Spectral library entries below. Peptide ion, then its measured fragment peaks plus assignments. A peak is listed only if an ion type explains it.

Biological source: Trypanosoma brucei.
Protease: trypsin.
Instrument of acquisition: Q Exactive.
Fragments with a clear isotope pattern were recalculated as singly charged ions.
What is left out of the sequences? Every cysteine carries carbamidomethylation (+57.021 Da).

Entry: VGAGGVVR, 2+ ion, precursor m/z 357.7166
101.072 [0.040] <GA-CO internal>
112.088 [0.023] <imm(R-NH3)>
129.066 [0.041] <GA internal>
129.103 [0.195] <a2>
157.097 [0.241] <b2>
158.091 [0.024] <y1-NH3>
175.119 [0.187] <y1>
214.119 [0.023] <GGV internal>
257.161 [0.061] <y2-NH3>
274.188 [0.037] <y2>
285.155 [0.022] <b4>
314.183 [0.027] <a5>
342.176 [0.017] <b5>
430.278 [0.080] <y4>
487.300 [0.335] <y5>
558.337 [0.314] <y6>
598.326 [0.036] <y7-NH3>
615.358 [1.000] <y7>
Match probability: 99%

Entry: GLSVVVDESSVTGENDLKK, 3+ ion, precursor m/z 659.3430
129.103 [0.372] <y1-H2O>
130.087 [0.139] <y1-NH3>
143.118 [1.000] <a2>
147.113 [0.267] <y1>
159.113 [0.351] <SV-CO internal>
171.113 [0.455] <b2>
171.149 [0.246] <VV-CO internal>
187.108 [0.342] <SV internal>
199.144 [0.186] <VV internal>
240.135 [0.320] <b3-H2O>
258.145 [0.271] <b3>
286.177 [0.212] <SVV internal>
339.204 [0.259] <b4-H2O>
803.429 [0.375] <y7>
886.450 [0.158] <b9>
904.474 [0.893] <y8>
1090.573 [0.243] <y10>
1177.608 [0.365] <y11>
1421.674 [0.650] <y13>
1520.745 [0.529] <y14>
1619.814 [0.495] <y15>
1805.926 [0.239] <y17>
Match probability: 99%

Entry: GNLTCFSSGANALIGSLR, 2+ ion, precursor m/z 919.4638
120.081 [0.334] <imm(F)>
172.072 [0.304] <b2>
173.129 [0.107] <SL-CO internal>
175.119 [0.400] <y1>
187.144 [0.321] <LT-CO internal>
199.181 [0.155] <LI-CO internal>
201.124 [0.148] <SL internal>
215.140 [0.217] <LT internal>
227.176 [0.147] <LI internal>
285.156 [0.189] <b3>
298.213 [0.124] <ALI internal>
432.258 [0.461] <y4>
545.343 [0.233] <y5>
658.425 [0.125] <y6>
777.392 [0.195] <y15++>
843.517 [0.200] <y8>
971.568 [0.490] <y10>
1058.597 [0.330] <y11>
1145.630 [1.000] <y12>
1292.701 [0.542] <y13>
1452.719 [0.215] <y14>
Match probability: 99%